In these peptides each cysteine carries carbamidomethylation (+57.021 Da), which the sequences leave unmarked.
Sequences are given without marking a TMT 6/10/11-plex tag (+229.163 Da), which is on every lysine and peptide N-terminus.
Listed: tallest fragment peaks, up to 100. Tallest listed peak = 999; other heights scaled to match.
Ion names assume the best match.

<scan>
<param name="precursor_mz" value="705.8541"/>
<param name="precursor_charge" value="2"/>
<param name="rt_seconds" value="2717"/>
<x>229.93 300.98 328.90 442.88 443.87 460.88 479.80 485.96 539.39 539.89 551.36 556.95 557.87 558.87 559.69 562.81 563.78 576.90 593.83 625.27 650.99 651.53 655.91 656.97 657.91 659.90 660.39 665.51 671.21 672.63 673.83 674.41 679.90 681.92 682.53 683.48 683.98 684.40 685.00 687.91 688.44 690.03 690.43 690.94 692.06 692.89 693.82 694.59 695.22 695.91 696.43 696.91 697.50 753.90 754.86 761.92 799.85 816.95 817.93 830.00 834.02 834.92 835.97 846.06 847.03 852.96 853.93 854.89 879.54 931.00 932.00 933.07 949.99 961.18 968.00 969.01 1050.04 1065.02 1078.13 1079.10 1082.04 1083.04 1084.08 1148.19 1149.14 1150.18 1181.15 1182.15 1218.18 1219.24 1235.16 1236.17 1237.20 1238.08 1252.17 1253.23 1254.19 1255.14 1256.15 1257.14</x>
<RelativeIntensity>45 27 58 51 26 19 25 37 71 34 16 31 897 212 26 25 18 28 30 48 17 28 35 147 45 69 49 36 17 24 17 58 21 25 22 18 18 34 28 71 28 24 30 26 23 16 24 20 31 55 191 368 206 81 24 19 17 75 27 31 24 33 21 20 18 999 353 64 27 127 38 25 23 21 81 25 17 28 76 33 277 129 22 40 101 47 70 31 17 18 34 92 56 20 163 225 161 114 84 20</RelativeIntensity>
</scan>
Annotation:
479.80,y4
593.83,y5 +N
753.90,y6 +C
852.96,y7 +V
968.00,y8 +D
1082.04,y9 +N
328.90,b1 +V
442.88,b2 +N
557.87,b3 +D
656.97,b4 +V
816.95,b5 +C
931.00,b6 +N
1078.13,b7 +F
1149.14,b8 +A
1236.17,b9 +S
576.90,y5-NH3
834.92,y7-H2O
949.99,y8-H2O
1065.02,y9-NH3
539.89,b3-H2O
1218.18,b9-H2O
696.91,prec-H2O 2+
697.50,prec-NH3 2+
558.87,b3 iso1
657.91,b4 iso1
754.86,y6 iso1
817.93,b5 iso1
853.93,y7 iso1
932.00,b6 iso1
969.01,y8 iso1
1079.10,b7 iso1
1083.04,y9 iso1
1150.18,b8 iso1
1237.20,b9 iso1
Assignment: VNDVCNFASR
Conf.: secure
Elemental formula: C56[13C]4H96N17[15N]O19S | Monoisotopic mass: 1409.6924 Da | Precursor mass error: +0.9 ppm | Backbone bonds with an ion: 9 of 9 | Protein: Collagen alpha-3(IV) chain (COL4A3, Q01955) | Location: 1507-1516 | Specificity: one end was not made by the enzyme | Order not fixed by the main ion series: none

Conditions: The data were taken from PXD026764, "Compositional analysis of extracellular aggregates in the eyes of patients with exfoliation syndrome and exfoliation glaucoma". The analysed material came from Homo sapiens. The sample: material: lens capsule; fraction: 23% acetonitrile elution step. The sample was digested using trypsin. MS2 spectra: CID, acquired on Orbitrap Fusion. Fragments were measured at unit resolution, so match them within 0.5 m/z.